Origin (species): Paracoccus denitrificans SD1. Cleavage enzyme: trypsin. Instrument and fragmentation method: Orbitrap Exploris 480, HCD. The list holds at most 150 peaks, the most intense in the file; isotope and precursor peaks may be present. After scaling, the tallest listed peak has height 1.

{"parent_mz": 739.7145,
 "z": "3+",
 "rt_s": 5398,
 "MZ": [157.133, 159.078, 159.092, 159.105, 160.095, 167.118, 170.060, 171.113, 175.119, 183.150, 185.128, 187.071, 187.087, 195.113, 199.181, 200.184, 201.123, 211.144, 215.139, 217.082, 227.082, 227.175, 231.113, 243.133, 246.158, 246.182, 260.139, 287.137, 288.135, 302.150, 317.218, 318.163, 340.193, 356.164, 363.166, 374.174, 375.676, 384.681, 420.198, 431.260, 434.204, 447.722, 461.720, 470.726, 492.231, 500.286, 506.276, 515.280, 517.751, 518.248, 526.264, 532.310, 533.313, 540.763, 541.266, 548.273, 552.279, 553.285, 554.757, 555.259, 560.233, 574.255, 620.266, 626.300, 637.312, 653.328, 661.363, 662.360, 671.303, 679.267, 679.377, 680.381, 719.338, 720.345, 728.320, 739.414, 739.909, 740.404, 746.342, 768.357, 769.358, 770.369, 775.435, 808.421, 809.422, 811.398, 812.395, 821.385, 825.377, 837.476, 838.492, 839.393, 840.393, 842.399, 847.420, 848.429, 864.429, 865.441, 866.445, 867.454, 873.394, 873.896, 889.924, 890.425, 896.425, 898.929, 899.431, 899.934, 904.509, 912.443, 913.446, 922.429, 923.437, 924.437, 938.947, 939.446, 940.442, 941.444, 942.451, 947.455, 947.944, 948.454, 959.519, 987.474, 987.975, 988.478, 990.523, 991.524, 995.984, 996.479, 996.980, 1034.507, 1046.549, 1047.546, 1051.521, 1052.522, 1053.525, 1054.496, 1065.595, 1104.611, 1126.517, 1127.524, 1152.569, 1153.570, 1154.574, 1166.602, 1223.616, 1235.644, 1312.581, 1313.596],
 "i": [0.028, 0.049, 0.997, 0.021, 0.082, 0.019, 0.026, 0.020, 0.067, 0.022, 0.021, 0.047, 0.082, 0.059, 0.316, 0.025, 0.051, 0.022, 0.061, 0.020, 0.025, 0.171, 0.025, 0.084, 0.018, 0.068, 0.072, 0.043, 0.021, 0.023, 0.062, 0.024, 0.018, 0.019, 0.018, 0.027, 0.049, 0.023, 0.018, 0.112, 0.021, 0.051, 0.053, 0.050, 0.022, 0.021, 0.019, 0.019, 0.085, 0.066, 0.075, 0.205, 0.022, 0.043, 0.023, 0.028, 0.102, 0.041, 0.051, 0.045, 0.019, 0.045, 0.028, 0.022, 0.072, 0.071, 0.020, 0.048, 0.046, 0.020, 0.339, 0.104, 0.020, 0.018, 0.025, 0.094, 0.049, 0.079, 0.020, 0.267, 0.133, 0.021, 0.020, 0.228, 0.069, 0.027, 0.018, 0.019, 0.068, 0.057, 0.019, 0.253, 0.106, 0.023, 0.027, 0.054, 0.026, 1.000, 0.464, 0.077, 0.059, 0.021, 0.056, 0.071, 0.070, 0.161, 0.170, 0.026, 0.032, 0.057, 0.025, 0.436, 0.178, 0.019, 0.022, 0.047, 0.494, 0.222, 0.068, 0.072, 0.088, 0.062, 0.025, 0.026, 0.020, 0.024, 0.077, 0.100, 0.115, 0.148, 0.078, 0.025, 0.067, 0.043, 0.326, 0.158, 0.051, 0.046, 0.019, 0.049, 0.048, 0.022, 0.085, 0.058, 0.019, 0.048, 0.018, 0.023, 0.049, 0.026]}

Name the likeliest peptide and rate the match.
LLPPPPYTDATWGEFTNAVK
Confidence: 99%

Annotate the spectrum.
| m/z | ion |
|---|---|
| 159.078 | int. DA-CO |
| 159.092 | immonium W |
| 160.095 | immonium W M+1 |
| 167.118 | int. PP-CO |
| 171.113 | int. AV |
| 183.150 | int. LP-CO |
| 187.071 | int. DA |
| 195.113 | int. PP |
| 199.181 | a2 |
| 200.184 | a2 M+1 |
| 211.144 | int. LP |
| 217.082 | int. TD |
| 227.175 | b2 |
| 246.182 | y2 |
| 260.139 | int. TW-CO |
| 287.137 | int. TNA |
| 288.135 | int. TW |
| 317.218 | y3 |
| 340.193 | y6 2+ |
| 363.166 | int. FTN |
| 431.260 | y4 |
| 434.204 | int. FTNA |
| 515.280 | y5-NH3 |
| 517.751 | y9-NH3 2+ |
| 518.248 | y9-NH3 2+ M+1 |
| 526.264 | y9 2+ |
| 532.310 | y5 |
| 533.313 | y5 M+1 |
| 552.279 | int. PPPPY |
| 553.285 | int. PPPPY M+1 |
| 574.255 | int. PPYTD |
| 653.328 | int. PPPPYT |
| 661.363 | y6-H2O |
| 671.303 | int. PPPYTD |
| 679.377 | y6 |
| 680.381 | y6 M+1 |
| 808.421 | y7 |
| 809.422 | y7 M+1 |
| 865.441 | y8 |
| 866.445 | y8 M+1 |
| 867.454 | y8 M+2 |
| 889.924 | y16-H2O 2+ |
| 890.425 | y16-H2O 2+ M+1 |
| 898.929 | y16 2+ |
| 899.431 | y16 2+ M+1 |
| 899.934 | y16 2+ M+2 |
| 938.947 | y17-NH3 2+ |
| 939.446 | y17-NH3 2+ M+1 |
| 947.455 | y17 2+ |
| 987.474 | y18-NH3 2+ |
| 987.975 | y18-NH3 2+ M+1 |
| 988.478 | y18-NH3 2+ M+2 |
| 995.984 | y18 2+ |
| 996.479 | y18 2+ M+1 |
| 996.980 | y18 2+ M+2 |
| 1051.521 | y9 |
| 1052.522 | y9 M+1 |
| 1053.525 | y9 M+2 |
| 1152.569 | y10 |
| 1153.570 | y10 M+1 |
| 1154.574 | y10 M+2 |
| 1166.602 | b11 |
| 1223.616 | y11 |

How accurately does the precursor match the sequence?
m/z calculated: 739.7124. Resulting error: +2.8 ppm.

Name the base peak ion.
Ion: y8. m/z: 865.441. Corresponds to the last 8 residues (GEFTNAVK), charge 1+.

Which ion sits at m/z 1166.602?
It is b11 at m/z 1166.602: the first 11 residues (LLPPPPYTDAT), charge 1+.